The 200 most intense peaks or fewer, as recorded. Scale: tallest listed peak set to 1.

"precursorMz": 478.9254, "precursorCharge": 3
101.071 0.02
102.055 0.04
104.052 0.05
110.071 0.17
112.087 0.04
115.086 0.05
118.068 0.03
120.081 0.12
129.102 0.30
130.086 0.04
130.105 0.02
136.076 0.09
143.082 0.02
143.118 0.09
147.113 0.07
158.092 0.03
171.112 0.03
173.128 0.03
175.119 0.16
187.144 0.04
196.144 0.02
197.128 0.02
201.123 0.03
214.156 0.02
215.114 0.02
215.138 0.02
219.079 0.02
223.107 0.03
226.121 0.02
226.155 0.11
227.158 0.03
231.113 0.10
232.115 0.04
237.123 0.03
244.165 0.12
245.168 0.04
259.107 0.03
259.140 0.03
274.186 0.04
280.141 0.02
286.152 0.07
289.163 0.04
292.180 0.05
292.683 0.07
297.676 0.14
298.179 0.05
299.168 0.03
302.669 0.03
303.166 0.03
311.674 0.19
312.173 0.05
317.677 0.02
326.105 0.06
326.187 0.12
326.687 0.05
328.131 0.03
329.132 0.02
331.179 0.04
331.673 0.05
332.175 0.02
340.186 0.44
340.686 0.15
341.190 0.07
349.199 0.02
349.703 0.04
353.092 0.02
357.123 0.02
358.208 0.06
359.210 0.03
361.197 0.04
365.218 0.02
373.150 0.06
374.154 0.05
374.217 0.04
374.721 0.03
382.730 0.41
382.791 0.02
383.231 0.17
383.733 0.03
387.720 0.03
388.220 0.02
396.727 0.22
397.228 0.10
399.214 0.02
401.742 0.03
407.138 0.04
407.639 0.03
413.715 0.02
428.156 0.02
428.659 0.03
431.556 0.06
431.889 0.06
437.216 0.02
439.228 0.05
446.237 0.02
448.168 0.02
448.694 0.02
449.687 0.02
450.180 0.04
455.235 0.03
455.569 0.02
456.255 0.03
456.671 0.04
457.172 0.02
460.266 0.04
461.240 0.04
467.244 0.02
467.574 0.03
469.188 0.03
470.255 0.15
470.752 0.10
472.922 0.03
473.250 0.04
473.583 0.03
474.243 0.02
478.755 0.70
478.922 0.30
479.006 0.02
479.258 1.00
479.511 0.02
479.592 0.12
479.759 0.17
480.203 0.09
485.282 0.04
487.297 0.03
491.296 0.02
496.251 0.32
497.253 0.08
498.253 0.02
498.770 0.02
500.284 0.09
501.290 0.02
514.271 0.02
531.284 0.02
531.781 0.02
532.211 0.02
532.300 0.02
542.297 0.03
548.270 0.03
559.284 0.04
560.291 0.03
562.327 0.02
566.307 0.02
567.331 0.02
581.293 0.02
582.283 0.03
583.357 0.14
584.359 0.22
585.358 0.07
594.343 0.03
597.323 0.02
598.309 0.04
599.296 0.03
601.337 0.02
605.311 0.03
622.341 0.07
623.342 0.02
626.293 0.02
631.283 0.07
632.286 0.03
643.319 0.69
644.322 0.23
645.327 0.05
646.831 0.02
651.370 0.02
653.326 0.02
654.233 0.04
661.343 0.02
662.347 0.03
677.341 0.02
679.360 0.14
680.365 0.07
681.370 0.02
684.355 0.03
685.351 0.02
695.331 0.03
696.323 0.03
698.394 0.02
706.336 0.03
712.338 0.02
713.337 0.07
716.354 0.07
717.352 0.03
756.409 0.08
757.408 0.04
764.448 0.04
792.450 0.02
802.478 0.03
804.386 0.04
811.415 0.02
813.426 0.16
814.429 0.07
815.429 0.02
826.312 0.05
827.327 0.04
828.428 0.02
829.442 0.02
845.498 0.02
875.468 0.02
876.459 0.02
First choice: KRAEHGIFGYTR - 99%
Elemental formula: C64H99N21O17; Explained intensity: 39%; Backbone bonds with an ion: 7 of 11; From protein: cysteine-S-conjugate beta-lyase (Amuc_1798, B2UN05); Residues: 49-60
Labelled peaks:
* 102.055 = E immonium
* 110.071 = H immonium
* 112.087 = R-NH3 immonium
* 120.081 = F immonium
* 136.076 = Y immonium
* 143.118 = int. GI-CO
* 158.092 = y1-NH3
* 171.112 = int. GI
* 175.119 = y1
* 259.140 = y2-NH3
* 302.669 = b5-H2O^2+
* 311.674 = b5^2+
* 312.173 = b5^2+ isotope
* 331.179 = b6-H2O^2+
* 331.673 = b6-NH3^2+
* 332.175 = b6-NH3^2+ isotope
* 340.186 = b6^2+
* 340.686 = b6^2+ isotope
* 341.190 = b6^2+ 2nd isotope
* 387.720 = b7-H2O^2+
* 388.220 = b7-H2O^2+ isotope
* 396.727 = b7^2+
* 397.228 = b7^2+ isotope
* 437.216 = int. EHGI
* 439.228 = y3
* 470.255 = b8^2+
* 472.922 = prec-H2O^3+
* 473.250 = prec-NH3^3+
* 473.583 = prec-NH3^3+ isotope
* 478.922 = prec^3+
* 485.282 = b4
* 496.251 = y4
* 497.253 = y4 isotope
* 498.253 = y4 2nd isotope
* 498.770 = b9^2+
* 594.343 = a5
* 605.311 = b5-NH3
* 622.341 = b5
* 623.342 = b5 isotope
* 626.293 = y5-NH3
* 643.319 = y5
* 644.322 = y5 isotope
* 645.327 = y5 2nd isotope
* 651.370 = a6
* 679.360 = b6
* 680.365 = b6 isotope
* 681.370 = b6 2nd isotope
* 756.409 = y6
* 757.408 = y6 isotope
* 764.448 = a7
* 792.450 = b7
* 813.426 = y7
* 814.429 = y7 isotope
* 815.429 = y7 2nd isotope

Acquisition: Sampled organism(s): Akkermansia muciniphila ATCC BAA-835. Conditions of this sample: strain: MucT (ATCC BAA-835); material: cells; medium: basal medium; treatment: vehicle control; time: 21 h. Proteins were digested with trypsin. How were the spectra acquired? On Orbitrap Exploris 480, using HCD.